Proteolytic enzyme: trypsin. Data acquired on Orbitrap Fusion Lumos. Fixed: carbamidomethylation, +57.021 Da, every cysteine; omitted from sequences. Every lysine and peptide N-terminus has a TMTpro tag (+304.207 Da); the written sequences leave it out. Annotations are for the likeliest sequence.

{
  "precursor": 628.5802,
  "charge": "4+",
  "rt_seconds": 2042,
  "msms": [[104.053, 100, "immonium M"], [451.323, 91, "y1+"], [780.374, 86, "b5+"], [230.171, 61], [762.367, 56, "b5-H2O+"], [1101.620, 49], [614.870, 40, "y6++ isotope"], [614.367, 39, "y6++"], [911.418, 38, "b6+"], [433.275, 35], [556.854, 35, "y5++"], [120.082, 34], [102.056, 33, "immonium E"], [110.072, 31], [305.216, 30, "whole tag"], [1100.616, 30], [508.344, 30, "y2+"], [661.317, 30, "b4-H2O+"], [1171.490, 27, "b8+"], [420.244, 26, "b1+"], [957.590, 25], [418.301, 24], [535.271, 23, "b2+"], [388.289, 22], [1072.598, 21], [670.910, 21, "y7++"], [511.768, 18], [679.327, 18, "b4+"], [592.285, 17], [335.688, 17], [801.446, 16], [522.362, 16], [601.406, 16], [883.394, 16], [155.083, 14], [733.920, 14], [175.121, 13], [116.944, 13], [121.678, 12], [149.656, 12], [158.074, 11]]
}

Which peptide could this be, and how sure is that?
DDGSTMMEIDGDKGK
Confidence: 99%
Other candidates: none in contention

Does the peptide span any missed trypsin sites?
Cleavage was missed after K13, for a total of 1.

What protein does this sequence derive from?
Actin-like protein 6A (Actl6a, Q9Z2N8), residues 48 to 62.

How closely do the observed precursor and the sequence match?
Against the calculated m/z of 628.5776, the error is +4.1 ppm.